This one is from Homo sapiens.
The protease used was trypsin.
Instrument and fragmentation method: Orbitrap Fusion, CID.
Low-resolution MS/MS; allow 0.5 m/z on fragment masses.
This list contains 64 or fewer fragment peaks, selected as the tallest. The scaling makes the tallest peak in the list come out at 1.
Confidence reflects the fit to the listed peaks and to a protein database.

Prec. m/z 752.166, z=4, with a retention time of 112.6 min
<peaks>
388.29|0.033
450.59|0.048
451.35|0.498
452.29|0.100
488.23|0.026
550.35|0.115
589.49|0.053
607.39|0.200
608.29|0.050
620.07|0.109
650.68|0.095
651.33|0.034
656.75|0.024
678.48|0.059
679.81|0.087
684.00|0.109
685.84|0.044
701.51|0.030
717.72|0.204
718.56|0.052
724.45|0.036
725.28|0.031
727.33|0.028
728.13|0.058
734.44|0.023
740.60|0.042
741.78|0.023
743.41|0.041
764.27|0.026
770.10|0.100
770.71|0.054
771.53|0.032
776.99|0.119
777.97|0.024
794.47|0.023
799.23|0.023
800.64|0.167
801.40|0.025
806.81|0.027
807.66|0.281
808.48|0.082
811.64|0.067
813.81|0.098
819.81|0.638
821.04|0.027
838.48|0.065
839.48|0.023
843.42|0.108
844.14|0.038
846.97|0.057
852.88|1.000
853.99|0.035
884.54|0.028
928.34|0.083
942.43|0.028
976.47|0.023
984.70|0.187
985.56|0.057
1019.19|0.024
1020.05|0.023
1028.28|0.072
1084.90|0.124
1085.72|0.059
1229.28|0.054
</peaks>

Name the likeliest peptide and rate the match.
1) (+304.21)-SK(+304.21)DSLVQSC(+57.02)PGSLSLC(+57.02)AGVK(+304.21) (prob. 99%)

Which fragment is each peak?
451.35 -> y1, 807.66 -> b9++ or b2-NH3, 607.39 -> y3, 984.70 -> b13++, 1084.90 -> b15++, 776.99 -> y12++, 550.35 -> y2, 620.07 -> b6++ or y9++, 684.00 -> b7++, 452.29 -> y1 isotope, 928.34 -> b12++, 1028.28 -> b14++, 838.48 -> y5, 678.48 -> y4, 608.29 -> y3 isotope, 839.48 -> y5 isotope

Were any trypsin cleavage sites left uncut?
1 missed: after K2.